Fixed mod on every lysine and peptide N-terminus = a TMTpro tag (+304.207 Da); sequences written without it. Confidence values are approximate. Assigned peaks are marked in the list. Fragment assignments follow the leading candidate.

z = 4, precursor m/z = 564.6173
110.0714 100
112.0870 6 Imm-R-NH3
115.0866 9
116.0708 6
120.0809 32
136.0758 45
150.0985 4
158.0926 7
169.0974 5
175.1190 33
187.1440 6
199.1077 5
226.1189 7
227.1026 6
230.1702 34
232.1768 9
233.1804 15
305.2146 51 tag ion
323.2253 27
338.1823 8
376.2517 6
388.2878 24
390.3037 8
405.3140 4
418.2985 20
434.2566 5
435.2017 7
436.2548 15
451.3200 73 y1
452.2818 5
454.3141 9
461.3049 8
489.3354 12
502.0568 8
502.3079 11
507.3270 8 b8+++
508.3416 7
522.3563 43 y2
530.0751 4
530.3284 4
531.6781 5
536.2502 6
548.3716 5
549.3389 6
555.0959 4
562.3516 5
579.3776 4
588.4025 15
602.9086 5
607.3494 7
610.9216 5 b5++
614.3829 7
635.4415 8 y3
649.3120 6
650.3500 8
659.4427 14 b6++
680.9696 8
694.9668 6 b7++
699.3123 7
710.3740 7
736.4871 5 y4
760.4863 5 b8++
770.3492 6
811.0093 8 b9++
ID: RTLKIPAMTIAK
Match confidence: near certain
Mods: only the fixed ones; Molecular formula: C84[13C]21H186N20[15N]6O24S; Precursor mass error: +0.9 ppm; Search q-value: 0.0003; Protein: 60 kDa heat shock protein, mitochondrial (HSPD1, P10809); Position in protein: 470-481; Protein's organism: Homo sapiens; Measured neutral mass: 2254.440 Da; Residues the ladder does not order: R1-I5

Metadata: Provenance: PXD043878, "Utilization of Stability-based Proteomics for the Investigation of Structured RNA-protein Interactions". The sample under study is from Homo sapiens. Conditions of this sample: strain: LNCaP; material: nuclear lysate. Digestion of the proteins employed trypsin. Note that the data were acquired on Orbitrap Exploris 480 with HCD fragmentation.